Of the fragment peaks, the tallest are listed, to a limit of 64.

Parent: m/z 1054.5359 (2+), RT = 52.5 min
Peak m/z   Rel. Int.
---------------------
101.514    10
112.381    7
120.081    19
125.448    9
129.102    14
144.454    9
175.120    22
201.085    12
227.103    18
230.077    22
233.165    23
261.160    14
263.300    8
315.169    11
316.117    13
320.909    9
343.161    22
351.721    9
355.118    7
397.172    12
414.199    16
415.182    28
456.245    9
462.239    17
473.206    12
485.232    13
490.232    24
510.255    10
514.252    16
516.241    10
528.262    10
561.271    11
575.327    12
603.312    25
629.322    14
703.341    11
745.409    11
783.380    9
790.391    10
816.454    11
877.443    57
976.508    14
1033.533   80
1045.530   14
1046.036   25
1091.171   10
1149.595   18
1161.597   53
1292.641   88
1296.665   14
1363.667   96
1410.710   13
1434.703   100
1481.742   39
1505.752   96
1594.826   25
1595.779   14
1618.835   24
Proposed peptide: VDEAVIANFDFAAEVVSGVR, 0.90
Molecular formula: C94H146N24O31; Calculated monoisotopic mass: 2107.0586 Da; Share of listed intensity explained: 28%; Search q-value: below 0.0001; Species: Cellulophaga lytica; Residues whose order the peaks leave open: V1-A4, D10-A12, E14-V19
Annotation:
1363.667: b13
1481.742: y14
415.182: b4
1594.826: y15
1046.036: precursor-NH3²⁺
175.120: y1
120.081: immonium F
1149.595: y11
514.252: b5
1045.530: precursor-H2O²⁺
1296.665: y12
316.117: DEA internal
1410.710: y13
397.172: b4-H2O
816.454: y8
Likely also present: LFNNIAAAMQGVSMEIIER, charge 2, m/z 1054.04; its peaks: b2 261.160, y7 877.443, y9 1033.533, y10 1161.597, y11 1292.641, y14 1505.752, y15 1618.835

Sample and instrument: The study's record names Cellulophaga lytica and Pseudosulfitobacter pseudonitzschiae. Conditions of this sample: material: cells from agar colonies; medium: RMAR agar (1.2% agar). Digestion of the proteins employed trypsin. Instrument: Orbitrap Exploris 480; fragmentation: HCD.